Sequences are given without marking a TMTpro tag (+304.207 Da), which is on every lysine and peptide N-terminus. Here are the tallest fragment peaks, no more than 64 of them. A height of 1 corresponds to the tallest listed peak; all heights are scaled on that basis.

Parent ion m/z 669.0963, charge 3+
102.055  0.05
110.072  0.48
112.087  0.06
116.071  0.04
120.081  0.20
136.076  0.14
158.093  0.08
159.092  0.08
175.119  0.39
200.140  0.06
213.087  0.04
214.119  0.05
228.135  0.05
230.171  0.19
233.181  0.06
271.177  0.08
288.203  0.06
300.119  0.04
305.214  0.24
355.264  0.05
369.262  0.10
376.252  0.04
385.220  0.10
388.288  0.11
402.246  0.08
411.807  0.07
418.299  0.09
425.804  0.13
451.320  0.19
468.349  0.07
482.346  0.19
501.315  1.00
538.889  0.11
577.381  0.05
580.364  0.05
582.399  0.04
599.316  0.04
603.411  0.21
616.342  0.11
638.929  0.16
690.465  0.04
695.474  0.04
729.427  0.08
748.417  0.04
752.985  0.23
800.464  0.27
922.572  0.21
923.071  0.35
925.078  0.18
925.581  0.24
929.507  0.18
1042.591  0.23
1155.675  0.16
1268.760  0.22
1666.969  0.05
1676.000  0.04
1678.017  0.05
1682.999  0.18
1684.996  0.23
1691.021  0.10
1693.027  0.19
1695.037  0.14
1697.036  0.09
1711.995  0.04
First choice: KLLLEALDVNIR (0.99)
Modifications: only the fixed ones; Chemical formula: C79[13C]14H163N19[15N]4O24; Calculated mass: 2004.2592 Da; Error: +3.9 ppm; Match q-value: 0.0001; Stretches of unproven order: none
Identified fragments: 102.055 E immonium, 112.087 R-NH3 immonium, 158.093 y1-NH3, 175.119 y1, 200.140 internal-NI-CO, 214.119 internal-VN, 228.135 internal-NI, 271.177 y2-NH3, 288.203 y2, 305.214 tag ion, 369.262 b1++, 385.220 y3-NH3, 402.246 y3, 425.804 b2++, 482.346 b3++, 501.315 y4, 538.889 b4++, 599.316 y5-NH3, 603.411 b5++, 616.342 y5, 638.929 b6++, 695.474 b7++, 729.427 y6, 752.985 b8++, 800.464 y7, 929.507 y8, 1042.591 y9, 1155.675 y10, 1268.760 y11

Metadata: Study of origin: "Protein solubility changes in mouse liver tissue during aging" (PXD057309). The specimen is from Mus musculus. Experimental condition: run type: fraction series; material: liver; fraction: 15. Digestion enzyme: trypsin. The instrument in this experiment was Orbitrap Exploris 480; ions were fragmented by HCD.